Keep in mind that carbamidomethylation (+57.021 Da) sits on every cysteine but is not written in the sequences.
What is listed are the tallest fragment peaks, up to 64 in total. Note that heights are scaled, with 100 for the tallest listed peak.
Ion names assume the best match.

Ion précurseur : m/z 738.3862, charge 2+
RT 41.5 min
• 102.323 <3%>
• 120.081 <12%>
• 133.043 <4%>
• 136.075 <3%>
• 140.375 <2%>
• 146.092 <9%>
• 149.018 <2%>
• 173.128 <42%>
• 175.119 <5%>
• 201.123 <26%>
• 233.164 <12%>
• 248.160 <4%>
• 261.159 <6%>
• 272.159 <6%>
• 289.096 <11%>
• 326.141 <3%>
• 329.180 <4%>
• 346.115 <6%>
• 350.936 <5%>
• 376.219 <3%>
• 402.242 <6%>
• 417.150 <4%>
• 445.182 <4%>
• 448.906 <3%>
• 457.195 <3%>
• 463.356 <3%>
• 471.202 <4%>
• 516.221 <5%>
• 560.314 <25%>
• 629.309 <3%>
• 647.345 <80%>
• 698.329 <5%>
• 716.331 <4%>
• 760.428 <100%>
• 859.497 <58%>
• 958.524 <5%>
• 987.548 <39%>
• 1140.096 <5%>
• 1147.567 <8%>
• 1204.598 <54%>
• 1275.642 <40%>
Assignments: y1 +R = 175.119 | y4 +GAV = 402.242 | y6 +GT = 560.314 | y7 +S = 647.345 | y8 +L = 760.428 | y9 +V = 859.497 | y10 +Q = 987.548 | y11 +C = 1147.567 | y12 +G = 1204.598 | y13 +A = 1275.642 | b2 +SI = 201.123 | b3 +A = 272.159 | b4 +G = 329.180 | b7 +CQV = 716.331 | y13-H2O²⁺ = 629.309 | b5-H2O = 471.202 | b7-H2O = 698.329 | a2 = 173.128 | int. CQ = 289.096 | int. GCQ = 346.115 | int. AGCQ = 417.150 | int. GCQV = 445.182 | imm. C(cam) = 133.043
Potential peptides:
- SIAGCQVLSGTGAVR, almost certain
Modified residues: only the fixed ones; Formula: C60H106N20O21S; Mass error: +1.1 ppm; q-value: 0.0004; Precursor neutral mass: 1474.758 Da; Order not shown by the fragments: S1-I2, G10-T11, G12-V14

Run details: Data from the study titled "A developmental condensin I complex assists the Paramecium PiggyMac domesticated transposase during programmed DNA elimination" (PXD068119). Taxon: Paramecium tetraurelia. Protease for the digest: trypsin. These spectra were measured on timsTOF Pro 2.